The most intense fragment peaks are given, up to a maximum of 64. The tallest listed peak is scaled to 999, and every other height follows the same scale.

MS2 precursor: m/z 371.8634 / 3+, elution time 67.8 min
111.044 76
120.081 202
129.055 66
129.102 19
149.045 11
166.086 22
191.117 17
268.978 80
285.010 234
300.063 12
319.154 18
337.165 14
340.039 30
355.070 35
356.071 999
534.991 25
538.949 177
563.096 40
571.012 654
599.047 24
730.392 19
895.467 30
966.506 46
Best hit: FASEKKWAF (0.90)
Monoisotopic mass: 1112.5655 Da; Share of listed intensity explained: 11%; Protein match: Gem-associated protein 4 (GEMIN4, P57678); Residues: 425-433
Fragment assignments:
111.044 76 ?
120.081 202 F immonium
129.055 66 ?
129.102 19 ?
149.045 11 ?
166.086 22 y1+
191.117 17 a2+
268.978 80 ?
285.010 234 ?
300.063 12 ?
319.154 18 ?
337.165 14 ?
340.039 30 ?
355.070 35 ?
356.071 999 ?
534.991 25 ?
538.949 177 ?
563.096 40 ?
571.012 654 ?
599.047 24 ?
730.392 19 ?
895.467 30 y7+
966.506 46 y8+

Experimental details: The material is from Homo sapiens. Conditions of this sample: material: primary tumor tissue (colon); clinical group: colorectal signet ring cell carcinoma; extract: HLA class I peptides (W6/32 immunoprecipitation). A protease was not used on the sample before the peptides were measured. Instrument | Orbitrap Ascend.